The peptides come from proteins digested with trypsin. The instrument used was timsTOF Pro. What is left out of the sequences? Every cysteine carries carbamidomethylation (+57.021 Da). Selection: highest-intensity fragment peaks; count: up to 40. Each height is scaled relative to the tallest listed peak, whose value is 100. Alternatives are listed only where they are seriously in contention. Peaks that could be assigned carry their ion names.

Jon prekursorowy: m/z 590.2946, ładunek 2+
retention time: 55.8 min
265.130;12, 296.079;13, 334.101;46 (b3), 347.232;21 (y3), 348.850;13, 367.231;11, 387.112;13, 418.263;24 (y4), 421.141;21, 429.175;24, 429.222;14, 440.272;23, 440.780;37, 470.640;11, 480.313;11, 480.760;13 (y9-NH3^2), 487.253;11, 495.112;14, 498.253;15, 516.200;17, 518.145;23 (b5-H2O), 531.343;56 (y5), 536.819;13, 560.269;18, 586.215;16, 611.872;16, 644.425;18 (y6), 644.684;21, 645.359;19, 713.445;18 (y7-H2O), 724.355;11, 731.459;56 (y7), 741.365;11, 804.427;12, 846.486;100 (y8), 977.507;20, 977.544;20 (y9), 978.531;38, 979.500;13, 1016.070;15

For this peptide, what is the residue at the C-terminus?
K = lysine.

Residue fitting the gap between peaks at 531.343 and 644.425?
The match is leucine or isoleucine (L/I): gap 113.082, residue mass 113.084.

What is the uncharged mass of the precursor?
In daltons, 1178.575, from (m/z − 1.00728) × 2.

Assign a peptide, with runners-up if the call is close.
SDMDSILASLK
Confidence in the match: 0.99

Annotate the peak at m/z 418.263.
m/z 418.263 is assigned as y4, that is, the last 4 residues (ASLK), charge 1+.

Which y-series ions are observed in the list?
y3, y4, y5, y6, y7, y8 and y9.

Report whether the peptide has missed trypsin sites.
Count: 0.